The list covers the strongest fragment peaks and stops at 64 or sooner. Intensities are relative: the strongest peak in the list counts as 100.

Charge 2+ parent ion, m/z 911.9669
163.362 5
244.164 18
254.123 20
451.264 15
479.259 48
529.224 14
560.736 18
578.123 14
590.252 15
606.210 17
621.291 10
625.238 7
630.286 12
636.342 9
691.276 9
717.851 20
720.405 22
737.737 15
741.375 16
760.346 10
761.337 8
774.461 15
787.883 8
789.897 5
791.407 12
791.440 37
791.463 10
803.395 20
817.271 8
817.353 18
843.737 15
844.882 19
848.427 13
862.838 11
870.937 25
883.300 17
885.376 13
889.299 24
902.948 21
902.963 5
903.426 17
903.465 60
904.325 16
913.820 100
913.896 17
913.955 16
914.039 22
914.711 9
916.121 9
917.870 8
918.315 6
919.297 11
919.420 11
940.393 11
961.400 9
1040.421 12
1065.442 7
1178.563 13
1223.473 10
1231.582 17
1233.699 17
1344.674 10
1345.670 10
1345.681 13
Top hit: EIVHIQAGQC[Carbamidomethyl]GNQIGAK
P(correct): 40%
Not ruled out: EIVHLQAGQC[Carbamidomethyl]GNQIGAK [40%]
The I/L forms fit the peaks equally well.
Ions assigned for the first candidate:
precursor-17^2	903.47
b4	479.26
b7	791.44
b6	720.41
b15^2	803.40
y12	1231.58
y14^2	741.38
a4	451.26
y13 iso1	1345.68
y13 iso1	1345.67
y13	1344.67
precursor-18^2	902.96

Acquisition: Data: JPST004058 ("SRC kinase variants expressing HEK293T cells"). Biological source: Homo sapiens. Conditions of this sample: strain: HEK293T; material: cell lysate; extract: TiO2 phosphopeptide enrichment. Protein digestion was performed with trypsin.